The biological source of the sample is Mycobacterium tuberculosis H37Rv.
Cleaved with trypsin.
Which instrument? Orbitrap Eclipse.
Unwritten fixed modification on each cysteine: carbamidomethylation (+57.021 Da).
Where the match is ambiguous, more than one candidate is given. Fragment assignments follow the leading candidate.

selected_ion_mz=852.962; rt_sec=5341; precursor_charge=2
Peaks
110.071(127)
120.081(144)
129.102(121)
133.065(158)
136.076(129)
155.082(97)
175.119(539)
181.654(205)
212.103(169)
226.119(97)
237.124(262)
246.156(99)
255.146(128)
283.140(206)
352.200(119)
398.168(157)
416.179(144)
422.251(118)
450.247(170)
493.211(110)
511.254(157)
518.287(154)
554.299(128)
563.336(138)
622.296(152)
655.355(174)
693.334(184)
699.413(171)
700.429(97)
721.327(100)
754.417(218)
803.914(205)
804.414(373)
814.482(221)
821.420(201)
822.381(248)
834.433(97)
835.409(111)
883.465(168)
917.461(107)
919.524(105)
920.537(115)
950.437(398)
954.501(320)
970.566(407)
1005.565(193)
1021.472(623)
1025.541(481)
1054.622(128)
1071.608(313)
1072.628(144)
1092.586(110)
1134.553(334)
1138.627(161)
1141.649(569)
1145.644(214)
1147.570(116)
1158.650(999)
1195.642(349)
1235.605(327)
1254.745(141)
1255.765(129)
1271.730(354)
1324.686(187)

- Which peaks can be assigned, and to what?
  1158.650 y11
175.119 y1
970.566 y9
1271.730 y12
1071.608 y10
814.482 y7
416.179 b5-H2O
246.156 y2
700.429 y6

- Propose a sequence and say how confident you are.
  SGSTTISTGVNEVLLAR (99%)
Probably mixed in: IAQHISELIGGTPLVR (2+, m/z 852.50): b4 450.247, y7 699.413, b9 1005.565, y10 1054.622, y11 1141.649, y12 1254.745